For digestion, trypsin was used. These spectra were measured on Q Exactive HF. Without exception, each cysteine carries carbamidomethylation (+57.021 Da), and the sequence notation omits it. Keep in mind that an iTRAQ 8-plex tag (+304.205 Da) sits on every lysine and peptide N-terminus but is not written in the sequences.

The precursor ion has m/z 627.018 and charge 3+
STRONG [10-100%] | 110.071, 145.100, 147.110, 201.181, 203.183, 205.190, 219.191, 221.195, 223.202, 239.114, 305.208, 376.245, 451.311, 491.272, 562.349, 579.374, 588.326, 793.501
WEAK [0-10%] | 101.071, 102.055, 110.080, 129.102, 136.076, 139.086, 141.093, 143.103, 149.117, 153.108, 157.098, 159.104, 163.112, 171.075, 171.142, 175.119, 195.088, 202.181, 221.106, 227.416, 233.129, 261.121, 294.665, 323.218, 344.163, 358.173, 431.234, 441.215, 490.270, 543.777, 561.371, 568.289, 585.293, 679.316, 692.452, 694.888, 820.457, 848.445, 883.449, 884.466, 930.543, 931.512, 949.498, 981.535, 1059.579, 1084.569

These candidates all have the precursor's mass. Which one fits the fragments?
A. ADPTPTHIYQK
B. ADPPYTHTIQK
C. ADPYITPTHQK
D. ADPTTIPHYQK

(B)

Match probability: 99%
Peaks accounted for: b2 at 491.27; H immonium at 110.07; b1 at 376.25; y1 at 451.31; b3 at 588.33; y2 at 579.37; y2-NH3 at 562.35; tag ion at 305.21; y4 at 793.50; Y immonium at 136.08; y3 at 692.45; b5 at 848.45; internal-PPY at 358.17; y9²⁺ at 694.89; b8-H2O²⁺ at 585.29; internal-PY at 261.12; b6 at 949.50; Q immonium at 101.07; b7²⁺ at 543.78; y5 at 930.54